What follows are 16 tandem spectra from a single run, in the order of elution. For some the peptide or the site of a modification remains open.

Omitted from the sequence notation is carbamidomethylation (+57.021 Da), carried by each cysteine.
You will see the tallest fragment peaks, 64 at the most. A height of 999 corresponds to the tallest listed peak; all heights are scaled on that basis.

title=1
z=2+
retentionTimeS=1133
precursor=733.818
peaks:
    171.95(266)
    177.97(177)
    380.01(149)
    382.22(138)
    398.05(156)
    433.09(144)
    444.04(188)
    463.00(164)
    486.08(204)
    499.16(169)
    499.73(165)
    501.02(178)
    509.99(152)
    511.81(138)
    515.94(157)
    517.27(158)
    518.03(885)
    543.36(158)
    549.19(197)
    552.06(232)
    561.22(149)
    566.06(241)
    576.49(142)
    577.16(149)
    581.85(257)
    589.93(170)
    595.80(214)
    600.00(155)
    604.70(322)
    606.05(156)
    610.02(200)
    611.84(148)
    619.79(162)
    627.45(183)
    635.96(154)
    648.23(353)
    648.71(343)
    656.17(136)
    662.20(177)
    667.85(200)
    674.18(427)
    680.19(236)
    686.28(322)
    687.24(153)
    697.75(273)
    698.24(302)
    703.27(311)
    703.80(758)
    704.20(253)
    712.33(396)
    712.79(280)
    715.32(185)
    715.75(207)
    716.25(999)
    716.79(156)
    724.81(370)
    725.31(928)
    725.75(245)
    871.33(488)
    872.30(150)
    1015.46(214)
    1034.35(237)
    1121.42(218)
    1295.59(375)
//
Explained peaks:
549.19,y5
686.28,y6 +H
871.33,y8 +GQ
1034.35,y9 +Y
518.03,y9++
1121.42,y10 +S
561.22,y10++
604.70,y11++ +S
1295.59,y12 +S
648.23,y12++
171.95,b1 +(+43.01)-Q
433.09,b4 +SSS
724.81,prec-H2O++
687.24,y6 isotope
872.30,y8 isotope
Proposed peptides:
* (+43.01)-QSSSYGQHESASR: 90%
Chemical formula: C57H87N21O25
Matched intensity: 28%
Backbone bonds with an ion: 7 of 12
Neutral mass: 1465.621 Da

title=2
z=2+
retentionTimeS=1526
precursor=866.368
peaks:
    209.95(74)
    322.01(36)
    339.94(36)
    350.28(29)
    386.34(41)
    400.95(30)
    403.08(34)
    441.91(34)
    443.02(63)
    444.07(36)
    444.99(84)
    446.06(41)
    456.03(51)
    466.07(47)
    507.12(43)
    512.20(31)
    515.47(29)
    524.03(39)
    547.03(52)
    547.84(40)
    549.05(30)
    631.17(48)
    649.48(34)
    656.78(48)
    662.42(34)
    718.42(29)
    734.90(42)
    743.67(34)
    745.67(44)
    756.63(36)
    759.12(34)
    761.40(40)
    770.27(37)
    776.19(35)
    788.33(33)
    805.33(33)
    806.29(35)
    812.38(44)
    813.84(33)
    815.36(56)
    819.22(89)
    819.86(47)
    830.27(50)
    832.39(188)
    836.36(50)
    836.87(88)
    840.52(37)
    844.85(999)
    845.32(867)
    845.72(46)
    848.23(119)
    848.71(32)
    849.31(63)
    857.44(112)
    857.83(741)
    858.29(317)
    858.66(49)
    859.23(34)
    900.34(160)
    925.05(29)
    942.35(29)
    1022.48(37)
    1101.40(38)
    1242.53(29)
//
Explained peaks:
403.08,y3 +NNR
718.42,y6 +NNS
832.39,y7 +N
900.34,b7
1242.53,b10 +NNN
815.36,y7-NH3
857.83,prec-H2O++
858.29,prec-NH3++
Proposed peptides:
* (+43.01)-WGNNNRDNNNSNNR: 40%
Neutral mass: 1730.721 Da

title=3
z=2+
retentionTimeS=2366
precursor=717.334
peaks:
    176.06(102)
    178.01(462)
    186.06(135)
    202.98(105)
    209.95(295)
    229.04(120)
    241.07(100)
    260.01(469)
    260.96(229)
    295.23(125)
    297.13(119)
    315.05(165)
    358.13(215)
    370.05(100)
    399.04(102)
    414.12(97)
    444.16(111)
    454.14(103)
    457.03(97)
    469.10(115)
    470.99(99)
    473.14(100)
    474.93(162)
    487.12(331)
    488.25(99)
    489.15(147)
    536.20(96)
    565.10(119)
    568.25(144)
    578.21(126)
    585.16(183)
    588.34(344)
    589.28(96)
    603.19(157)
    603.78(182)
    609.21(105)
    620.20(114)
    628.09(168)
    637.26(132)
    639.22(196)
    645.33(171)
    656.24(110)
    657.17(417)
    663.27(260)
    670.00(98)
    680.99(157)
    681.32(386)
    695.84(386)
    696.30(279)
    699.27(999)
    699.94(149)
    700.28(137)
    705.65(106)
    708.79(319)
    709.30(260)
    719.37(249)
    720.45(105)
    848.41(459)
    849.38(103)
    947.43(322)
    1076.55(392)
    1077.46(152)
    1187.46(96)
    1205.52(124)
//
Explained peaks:
588.34,y5
719.37,y6 +M
848.41,y7 +E
947.43,y8 +V
1076.55,y9 +E
1205.52,y10 +E
229.04,b2 +(+43.01)-GQ
358.13,b3 +E
487.12,b4 +E
469.10,b4-H2O
568.25,b5-H2O
708.79,prec-H2O++
488.25,b4 isotope
589.28,y5 isotope
720.45,y6 isotope
849.38,y7 isotope
1077.46,y9 isotope
Proposed peptides:
* (+43.01)-GQEEVEMPSKEK: 55%
Neutral mass: 1432.653 Da

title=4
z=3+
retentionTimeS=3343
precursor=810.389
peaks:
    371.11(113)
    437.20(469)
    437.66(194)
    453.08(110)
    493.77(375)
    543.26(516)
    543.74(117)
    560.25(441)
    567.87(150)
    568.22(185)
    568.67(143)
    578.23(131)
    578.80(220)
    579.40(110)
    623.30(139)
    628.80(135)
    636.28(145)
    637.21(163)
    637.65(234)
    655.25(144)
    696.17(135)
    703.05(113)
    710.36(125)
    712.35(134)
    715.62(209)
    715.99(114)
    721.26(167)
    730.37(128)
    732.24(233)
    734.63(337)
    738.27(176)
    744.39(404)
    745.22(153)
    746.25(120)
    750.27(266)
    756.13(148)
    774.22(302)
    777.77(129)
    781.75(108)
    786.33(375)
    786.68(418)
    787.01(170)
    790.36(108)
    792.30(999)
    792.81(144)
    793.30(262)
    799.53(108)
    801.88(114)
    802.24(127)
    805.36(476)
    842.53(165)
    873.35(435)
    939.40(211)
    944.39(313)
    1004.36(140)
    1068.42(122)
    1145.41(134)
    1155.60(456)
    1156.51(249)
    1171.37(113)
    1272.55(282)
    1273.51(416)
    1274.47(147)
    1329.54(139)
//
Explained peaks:
560.25,y6
744.39,y8 +AL
578.80,y12++
873.35,b7
437.20,b7++
944.39,b8 +A
1145.41,b10 +SN
1273.51,b11 +Q
637.21,b11++
786.68,b14++ +PN(+0.98)S
543.26,y6-NH3
777.77,b14-H2O++
1274.47,b11 isotope
Proposed peptides:
* SREEDQQASNQPN(+0.98)SIALPGTSAK: 40%
* SREEDQQASNQ(+0.98)PNSIALPGTSAK: 25%
* SREEDQQASNQPNSIALPGTSAK picked at isotope +1: 10%
* SREEDQQASN(+0.98)QPNSIALPGTSAK: 10%
Neutral mass: 2428.145 Da

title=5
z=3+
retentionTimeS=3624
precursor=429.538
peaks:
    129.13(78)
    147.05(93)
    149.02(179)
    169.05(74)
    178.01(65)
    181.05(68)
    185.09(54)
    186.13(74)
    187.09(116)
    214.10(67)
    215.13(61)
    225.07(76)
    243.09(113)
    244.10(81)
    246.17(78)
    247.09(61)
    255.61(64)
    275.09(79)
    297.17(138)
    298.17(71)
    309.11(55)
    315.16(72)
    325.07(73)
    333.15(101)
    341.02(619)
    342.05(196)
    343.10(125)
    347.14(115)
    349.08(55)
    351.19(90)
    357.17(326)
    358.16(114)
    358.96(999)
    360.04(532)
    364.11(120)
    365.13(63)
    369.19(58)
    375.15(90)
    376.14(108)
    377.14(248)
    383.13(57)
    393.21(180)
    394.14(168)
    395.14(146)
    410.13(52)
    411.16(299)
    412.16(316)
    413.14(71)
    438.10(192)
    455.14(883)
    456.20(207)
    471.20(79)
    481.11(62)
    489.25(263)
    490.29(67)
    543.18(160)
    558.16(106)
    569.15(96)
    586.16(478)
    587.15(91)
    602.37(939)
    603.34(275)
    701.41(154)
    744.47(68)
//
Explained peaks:
147.05,y1 +K
246.17,y2 +V
489.25,y4 +EN
602.37,y5 +L
701.41,y6 +V
351.19,y6++
181.05,b1 +(+43.01)-H
341.02,b2 +C
455.14,b3 +N
586.16,b4 +M
129.13,y1-H2O
471.20,y4-H2O
438.10,b3-NH3
569.15,b4-NH3
558.16,a4
456.20,b3 isotope
490.29,y4 isotope
587.15,b4 isotope
603.34,y5 isotope
Proposed peptides:
* (+43.01)-HCNMVLENVK: 85%
Chemical formula: C52H87N17O17S2
Matched intensity: 43%
Backbone bonds with an ion: 8 of 9
Neutral mass: 1285.592 Da

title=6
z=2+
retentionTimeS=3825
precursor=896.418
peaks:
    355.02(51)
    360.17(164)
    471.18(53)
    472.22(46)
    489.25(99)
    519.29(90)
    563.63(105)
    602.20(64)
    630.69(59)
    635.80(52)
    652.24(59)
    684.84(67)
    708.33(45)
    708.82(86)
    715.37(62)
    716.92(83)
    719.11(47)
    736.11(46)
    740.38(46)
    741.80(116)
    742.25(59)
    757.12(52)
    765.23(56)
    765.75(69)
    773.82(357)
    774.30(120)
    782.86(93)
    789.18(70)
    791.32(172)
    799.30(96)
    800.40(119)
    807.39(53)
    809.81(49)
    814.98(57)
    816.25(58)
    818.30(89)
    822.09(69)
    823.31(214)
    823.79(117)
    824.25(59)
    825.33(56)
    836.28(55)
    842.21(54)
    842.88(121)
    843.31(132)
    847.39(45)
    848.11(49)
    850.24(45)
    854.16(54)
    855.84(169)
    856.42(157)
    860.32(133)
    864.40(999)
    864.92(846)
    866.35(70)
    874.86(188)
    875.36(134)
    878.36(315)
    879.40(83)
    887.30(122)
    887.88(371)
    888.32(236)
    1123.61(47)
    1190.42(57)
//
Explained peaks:
360.17,y3 +NVK
489.25,y4 +E
602.20,y5 +L
1190.42,b9
716.92,b11++ +LE
773.82,b12++ +N
471.18,y4-H2O
887.88,prec-H2O++
Proposed peptides:
* (+43.01)-AFDRHCNM(+15.99)VLENVK: 75%
Neutral mass: 1790.821 Da

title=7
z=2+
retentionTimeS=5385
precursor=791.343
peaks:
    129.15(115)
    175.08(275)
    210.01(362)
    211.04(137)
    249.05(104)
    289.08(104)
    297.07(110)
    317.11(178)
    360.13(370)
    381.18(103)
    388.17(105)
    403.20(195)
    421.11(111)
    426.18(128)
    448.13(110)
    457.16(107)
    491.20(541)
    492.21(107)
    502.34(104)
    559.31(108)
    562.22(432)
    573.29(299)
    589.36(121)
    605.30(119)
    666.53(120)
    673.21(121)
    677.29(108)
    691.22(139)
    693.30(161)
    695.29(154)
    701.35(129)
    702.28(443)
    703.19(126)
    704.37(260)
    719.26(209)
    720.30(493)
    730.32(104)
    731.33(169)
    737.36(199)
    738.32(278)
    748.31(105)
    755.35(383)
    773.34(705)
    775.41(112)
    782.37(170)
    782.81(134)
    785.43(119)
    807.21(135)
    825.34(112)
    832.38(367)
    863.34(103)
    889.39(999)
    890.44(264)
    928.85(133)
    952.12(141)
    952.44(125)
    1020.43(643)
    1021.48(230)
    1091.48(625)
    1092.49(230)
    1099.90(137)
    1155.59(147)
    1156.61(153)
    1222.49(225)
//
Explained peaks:
289.08,y2 +NR
403.20,y3 +N
573.29,y5 +GI
704.37,y6 +M
775.41,y7 +A
388.17,y7++
832.38,y8 +G
889.39,y9 +G
1020.43,y10 +M
1091.48,y11 +A
1222.49,y12 +M
360.13,b3 +(+43.01)-MGQ
491.20,b4 +M
562.22,b5 +A
693.30,b6 +M
807.21,b8 +GG
175.08,b1 or y1
782.37,prec-H2O++
492.21,b4 isotope
890.44,y9 isotope
1021.48,y10 isotope
1092.49,y11 isotope
Proposed peptides:
* (+43.01)-MGQMAMGGAMGINNR: 90%
Chemical formula: C60H104N22O20S4
Matched intensity: 48%
Backbone bonds with an ion: 10 of 14
Neutral mass: 1580.671 Da

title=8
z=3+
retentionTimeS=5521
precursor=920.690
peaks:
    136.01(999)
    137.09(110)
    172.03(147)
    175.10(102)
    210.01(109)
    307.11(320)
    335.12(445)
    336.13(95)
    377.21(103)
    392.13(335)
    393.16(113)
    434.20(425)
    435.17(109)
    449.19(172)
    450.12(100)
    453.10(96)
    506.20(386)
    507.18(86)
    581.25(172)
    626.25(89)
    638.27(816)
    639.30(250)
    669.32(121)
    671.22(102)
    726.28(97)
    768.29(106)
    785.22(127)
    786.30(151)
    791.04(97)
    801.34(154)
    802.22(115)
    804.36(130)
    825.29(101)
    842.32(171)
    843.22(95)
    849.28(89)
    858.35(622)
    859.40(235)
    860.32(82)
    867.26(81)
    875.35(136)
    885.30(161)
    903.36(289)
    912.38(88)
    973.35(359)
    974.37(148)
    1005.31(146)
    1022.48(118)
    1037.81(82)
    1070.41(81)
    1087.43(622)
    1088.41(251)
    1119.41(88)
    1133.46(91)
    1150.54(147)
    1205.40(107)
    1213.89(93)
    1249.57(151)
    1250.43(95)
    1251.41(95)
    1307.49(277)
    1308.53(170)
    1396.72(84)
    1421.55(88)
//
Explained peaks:
175.10,y1 +R
377.21,y3 +SD
434.20,y4 +G
581.25,y5 +F
638.27,y6 +G
801.34,y7 +Y
858.35,y8 +G
973.35,y9 +D
1087.43,y10 +N
1307.49,y12 +GY
1421.55,y13 +N
1213.89,y23++
172.03,b2 +(+43.01)-GA
335.12,b3 +Y
392.13,b4 +G
449.19,b5 +G
506.20,b6 +G
669.32,b7 +Y
726.28,b8 +G
1070.41,y10-NH3
885.30,b17-H2O++
307.11,a3
136.01,immonium Y
393.16,b4 isotope
435.17,y4 isotope
507.18,b6 isotope
639.30,y6 isotope
859.40,y8 isotope
974.37,y9 isotope
1088.41,y10 isotope
1308.53,y12 isotope
Proposed peptides:
* (+43.01)-GAYGGGYGGYDDYNGYNDGYGFGSDR: 90%
Chemical formula: C120H150N32O45
Matched intensity: 69%
Backbone bonds with an ion: 18 of 25
Neutral mass: 2759.048 Da

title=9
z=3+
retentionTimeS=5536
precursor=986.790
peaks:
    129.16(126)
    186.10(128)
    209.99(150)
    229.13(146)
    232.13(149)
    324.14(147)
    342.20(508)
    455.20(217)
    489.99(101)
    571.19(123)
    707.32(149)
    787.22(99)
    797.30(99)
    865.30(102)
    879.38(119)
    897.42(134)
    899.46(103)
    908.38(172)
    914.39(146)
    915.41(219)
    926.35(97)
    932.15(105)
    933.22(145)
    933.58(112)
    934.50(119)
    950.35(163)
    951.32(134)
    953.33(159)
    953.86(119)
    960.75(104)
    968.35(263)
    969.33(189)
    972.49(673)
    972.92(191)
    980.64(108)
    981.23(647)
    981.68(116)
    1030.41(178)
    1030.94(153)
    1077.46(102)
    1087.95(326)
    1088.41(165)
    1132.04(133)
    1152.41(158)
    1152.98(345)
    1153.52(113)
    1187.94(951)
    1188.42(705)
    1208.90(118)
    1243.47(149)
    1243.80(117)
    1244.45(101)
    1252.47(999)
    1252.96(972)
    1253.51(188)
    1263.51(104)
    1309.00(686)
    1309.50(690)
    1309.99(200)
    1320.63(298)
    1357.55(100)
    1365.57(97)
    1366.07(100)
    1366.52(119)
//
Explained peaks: nothing assigned
Proposed peptides: no confident match
Neutral mass: 2957.348 Da

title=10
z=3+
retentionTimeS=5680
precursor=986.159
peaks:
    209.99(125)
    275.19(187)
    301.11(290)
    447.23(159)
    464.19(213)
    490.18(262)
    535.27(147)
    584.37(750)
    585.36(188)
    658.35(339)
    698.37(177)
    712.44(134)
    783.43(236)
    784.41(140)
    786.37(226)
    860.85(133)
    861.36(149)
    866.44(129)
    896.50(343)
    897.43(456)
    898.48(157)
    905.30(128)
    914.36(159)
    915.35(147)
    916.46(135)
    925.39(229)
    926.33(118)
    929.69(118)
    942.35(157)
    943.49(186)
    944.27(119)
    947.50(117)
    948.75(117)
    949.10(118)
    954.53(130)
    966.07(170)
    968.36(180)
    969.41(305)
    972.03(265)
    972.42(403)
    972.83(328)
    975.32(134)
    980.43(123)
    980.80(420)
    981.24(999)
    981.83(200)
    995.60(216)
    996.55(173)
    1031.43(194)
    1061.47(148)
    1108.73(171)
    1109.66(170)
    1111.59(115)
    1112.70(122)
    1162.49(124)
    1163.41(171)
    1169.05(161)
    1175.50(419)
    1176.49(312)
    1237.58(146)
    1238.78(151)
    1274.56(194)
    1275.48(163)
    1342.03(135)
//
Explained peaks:
275.19,y2 +KK
584.37,y5 +PPD
712.44,y6 +K
783.43,y7 +A
896.50,y8 +L
995.60,y9 +V
1108.73,y10 +I
1237.58,y11 +E
954.53,y17++
1111.59,y20++ +GKE
866.44,y23+++ +EMN
490.18,b4
1162.49,b10
860.85,b15++
981.24,b17++ +EI
972.42,b17-H2O++
1031.43,b18++ or b9-H2O
980.43,prec-H2O+++
585.36,y5 isotope
784.41,y7 isotope
996.55,y9 isotope
Proposed peptides:
* (+43.01)-AMDEMNGKEIEGEEIEIVLAKPPDKK: 55%
Neutral mass: 2955.455 Da

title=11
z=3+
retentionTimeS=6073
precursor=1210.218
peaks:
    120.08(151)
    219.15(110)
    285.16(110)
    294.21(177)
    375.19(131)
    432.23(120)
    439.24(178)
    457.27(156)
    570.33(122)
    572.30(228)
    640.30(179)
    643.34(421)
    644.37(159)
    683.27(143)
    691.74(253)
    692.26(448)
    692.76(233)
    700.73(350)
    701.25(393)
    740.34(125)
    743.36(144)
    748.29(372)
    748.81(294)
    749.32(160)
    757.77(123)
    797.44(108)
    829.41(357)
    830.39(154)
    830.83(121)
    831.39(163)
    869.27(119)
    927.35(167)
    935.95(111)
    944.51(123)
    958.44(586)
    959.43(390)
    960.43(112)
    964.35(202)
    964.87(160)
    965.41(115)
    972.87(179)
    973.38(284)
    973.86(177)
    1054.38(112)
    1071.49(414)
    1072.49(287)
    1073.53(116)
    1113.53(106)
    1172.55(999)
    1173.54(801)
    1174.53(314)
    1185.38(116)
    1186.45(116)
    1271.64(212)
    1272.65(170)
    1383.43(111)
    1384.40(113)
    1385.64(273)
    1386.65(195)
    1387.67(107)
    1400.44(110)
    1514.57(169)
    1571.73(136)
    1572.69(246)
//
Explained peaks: nothing assigned
Proposed peptides: not identified
Neutral mass: 3627.632 Da

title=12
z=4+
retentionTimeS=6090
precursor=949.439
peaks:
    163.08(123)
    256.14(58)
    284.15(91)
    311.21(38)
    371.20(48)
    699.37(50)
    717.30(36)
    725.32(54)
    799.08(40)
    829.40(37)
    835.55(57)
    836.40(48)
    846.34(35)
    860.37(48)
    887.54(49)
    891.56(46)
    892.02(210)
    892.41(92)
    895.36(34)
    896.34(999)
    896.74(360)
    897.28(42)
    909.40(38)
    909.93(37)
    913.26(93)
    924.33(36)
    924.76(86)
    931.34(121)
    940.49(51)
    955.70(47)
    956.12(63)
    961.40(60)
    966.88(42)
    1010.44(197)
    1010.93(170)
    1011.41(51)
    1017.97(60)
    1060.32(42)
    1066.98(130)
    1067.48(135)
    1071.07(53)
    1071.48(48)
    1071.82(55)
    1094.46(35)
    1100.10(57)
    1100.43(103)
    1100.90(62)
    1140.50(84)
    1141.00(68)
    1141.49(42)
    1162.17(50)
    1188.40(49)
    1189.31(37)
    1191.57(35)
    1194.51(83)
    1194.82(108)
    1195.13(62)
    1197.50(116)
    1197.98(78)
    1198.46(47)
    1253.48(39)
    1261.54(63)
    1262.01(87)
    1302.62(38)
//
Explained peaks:
699.37,y5
1191.57,y11
829.40,y15++
909.40,y16++ +C
966.88,y17++ +D
1010.44,y18++ +S
1067.48,y19++ +L
1140.50,y20++ +F
1197.50,y21++ +N
1262.01,y22++ +Q
1100.43,y29+++
1194.82,y31+++ +PW
311.21,b3 +(+43.01)-GLP
913.26,y24+++ or b8-NH3
Proposed peptides:
* (+43.01)-GLPWSCSVEDVQNFLSDCTIHDGAAGVHFIYTR: 75%
Neutral mass: 3793.727 Da

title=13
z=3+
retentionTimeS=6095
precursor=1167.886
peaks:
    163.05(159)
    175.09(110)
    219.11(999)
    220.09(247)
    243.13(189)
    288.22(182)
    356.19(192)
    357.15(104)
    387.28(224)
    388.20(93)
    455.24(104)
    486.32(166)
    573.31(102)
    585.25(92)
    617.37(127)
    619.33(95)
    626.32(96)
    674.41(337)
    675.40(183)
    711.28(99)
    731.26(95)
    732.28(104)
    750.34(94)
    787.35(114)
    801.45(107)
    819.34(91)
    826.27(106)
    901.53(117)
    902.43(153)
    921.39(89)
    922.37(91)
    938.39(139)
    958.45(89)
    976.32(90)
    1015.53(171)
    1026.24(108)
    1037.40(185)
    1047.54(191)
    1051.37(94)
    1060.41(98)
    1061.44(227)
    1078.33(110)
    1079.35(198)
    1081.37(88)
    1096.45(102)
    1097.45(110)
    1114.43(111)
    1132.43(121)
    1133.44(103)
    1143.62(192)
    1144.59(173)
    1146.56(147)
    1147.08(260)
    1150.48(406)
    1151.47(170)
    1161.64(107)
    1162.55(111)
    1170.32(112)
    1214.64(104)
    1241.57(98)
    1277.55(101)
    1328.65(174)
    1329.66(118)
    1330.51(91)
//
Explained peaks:
175.09,y1 +R
288.22,y2 +I
387.28,y3 +V
486.32,y4 +V
617.37,y5 +M
674.41,y6 +G
787.35,y7 +I
901.53,y8 +N
1015.53,y9 +N
1143.62,y10 +Q
1328.65,y12 +GQ
711.28,b6
938.39,b8 +NL
1037.40,b9 +V
1150.48,b10 +I
921.39,b8-NH3
1161.64,prec-H2O+++
675.40,y6 isotope
1144.59,y10 isotope
1151.47,b10 isotope
1329.66,y12 isotope
Proposed peptides:
* GFDPFM(+15.99)NLVIDECVEMATSGQQNNIGMVVIR picked at isotope +1: 98%
Chemical formula: C149H238N40O49S4
Matched intensity: 37%
Backbone bonds with an ion: 15 of 30
Neutral mass: 3500.636 Da (M+1 peak)

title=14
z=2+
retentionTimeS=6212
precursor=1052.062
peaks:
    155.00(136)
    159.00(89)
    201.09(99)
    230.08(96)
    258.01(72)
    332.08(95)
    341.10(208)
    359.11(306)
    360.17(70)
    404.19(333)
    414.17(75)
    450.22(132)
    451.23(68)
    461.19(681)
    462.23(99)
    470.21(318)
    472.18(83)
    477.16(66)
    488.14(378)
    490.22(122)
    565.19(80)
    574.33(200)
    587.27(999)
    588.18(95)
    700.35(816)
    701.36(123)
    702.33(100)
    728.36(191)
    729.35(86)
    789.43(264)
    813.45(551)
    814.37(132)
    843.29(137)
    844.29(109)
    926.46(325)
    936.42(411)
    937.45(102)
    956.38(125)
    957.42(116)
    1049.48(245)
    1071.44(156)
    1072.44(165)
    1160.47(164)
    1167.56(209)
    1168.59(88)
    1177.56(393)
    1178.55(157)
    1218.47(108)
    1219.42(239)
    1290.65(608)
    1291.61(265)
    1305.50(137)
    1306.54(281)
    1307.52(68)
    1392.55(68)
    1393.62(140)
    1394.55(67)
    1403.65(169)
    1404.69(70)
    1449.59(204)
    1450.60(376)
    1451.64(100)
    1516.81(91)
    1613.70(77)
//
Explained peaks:
404.19,y3 +PCK
461.19,y4 +G
574.33,y5 +I
702.33,y6 +Q
789.43,y7 +S
936.42,y8 +F
1049.48,y9 +L
1177.56,y10 +Q
1290.65,y11 +L
1403.65,y12 +I
1516.81,y13 +L
159.00,b1 +(+43.01)-D
258.01,b2 +V
359.11,b3 +T
488.14,b4 +E
587.27,b5 +V
700.35,b6 +L
813.45,b7 +I
926.46,b8 +L
1167.56,b10 +QL
1160.47,y10-NH3
341.10,b3-H2O
470.21,b4-H2O
230.08,a2
360.17,b3 isotope
462.23,y4 isotope
588.18,b5 isotope
701.36,b6 isotope
814.37,b7 isotope
937.45,y8 isotope
1168.59,b10 isotope
1178.55,y10 isotope
1291.61,y11 isotope
1404.69,y12 isotope
Proposed peptides:
* (+43.01)-DVTEVLILQLFSQIGPCK: 90%
Chemical formula: C94H155N23O29S
Matched intensity: 70%
Backbone bonds with an ion: 15 of 17
Neutral mass: 2102.109 Da

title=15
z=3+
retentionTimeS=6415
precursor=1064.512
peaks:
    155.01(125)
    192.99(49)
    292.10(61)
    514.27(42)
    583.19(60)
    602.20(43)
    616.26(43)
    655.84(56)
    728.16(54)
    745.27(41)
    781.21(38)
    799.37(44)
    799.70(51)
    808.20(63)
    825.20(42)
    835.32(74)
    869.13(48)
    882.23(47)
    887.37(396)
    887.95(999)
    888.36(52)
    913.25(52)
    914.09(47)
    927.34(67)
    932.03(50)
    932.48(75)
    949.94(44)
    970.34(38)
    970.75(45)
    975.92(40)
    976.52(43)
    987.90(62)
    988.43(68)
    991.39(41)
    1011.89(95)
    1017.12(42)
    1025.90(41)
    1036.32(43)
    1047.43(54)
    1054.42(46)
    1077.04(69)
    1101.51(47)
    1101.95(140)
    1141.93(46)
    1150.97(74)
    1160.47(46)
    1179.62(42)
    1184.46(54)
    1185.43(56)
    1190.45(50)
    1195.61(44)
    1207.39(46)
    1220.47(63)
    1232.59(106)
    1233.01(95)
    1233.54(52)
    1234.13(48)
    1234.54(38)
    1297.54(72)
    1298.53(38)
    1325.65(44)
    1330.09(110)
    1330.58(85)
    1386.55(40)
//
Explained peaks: nothing assigned
Proposed peptides: no reliable match
Neutral mass: 3190.514 Da

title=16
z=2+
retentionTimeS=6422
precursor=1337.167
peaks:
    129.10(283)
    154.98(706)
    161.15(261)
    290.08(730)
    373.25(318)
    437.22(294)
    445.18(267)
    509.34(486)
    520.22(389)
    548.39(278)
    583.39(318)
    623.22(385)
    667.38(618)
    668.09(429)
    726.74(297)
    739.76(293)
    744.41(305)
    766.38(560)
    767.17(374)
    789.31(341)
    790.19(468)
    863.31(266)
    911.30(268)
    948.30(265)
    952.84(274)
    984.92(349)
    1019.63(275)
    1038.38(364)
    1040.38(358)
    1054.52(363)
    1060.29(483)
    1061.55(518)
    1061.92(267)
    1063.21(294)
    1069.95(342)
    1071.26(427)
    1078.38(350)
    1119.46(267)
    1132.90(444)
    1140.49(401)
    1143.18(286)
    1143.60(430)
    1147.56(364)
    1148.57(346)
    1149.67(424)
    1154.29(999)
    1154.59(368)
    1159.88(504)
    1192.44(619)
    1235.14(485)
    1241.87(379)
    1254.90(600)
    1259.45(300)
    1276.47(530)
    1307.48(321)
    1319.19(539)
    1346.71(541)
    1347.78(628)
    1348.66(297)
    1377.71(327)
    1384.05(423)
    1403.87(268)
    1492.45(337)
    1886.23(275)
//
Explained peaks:
373.25,y3 +IIK
1060.29,y9
1147.56,y10 +S
1346.71,y12 +AQ
1192.44,y21++
290.08,b3 +AFA
437.22,b4 +F
129.10,y1-H2O
766.38,b7-H2O
Proposed peptides:
* AFAFVTFADDQIAQSLCGEDLIIK picked at isotope +1: 30%
* AFAFVTFADDQIAQ(+0.98)SLCGEDLIIK: 10%
Either deamidation, or the instrument picked a heavier isotope.
Neutral mass: 2672.319 Da (M+1 peak)

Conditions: The analysed material came from Homo sapiens. For digestion, trypsin was used. Spectra were acquired by HCD fragmentation; the instrument was Orbitrap Fusion Lumos. Low-resolution MS/MS; allow 0.5 m/z on fragment masses.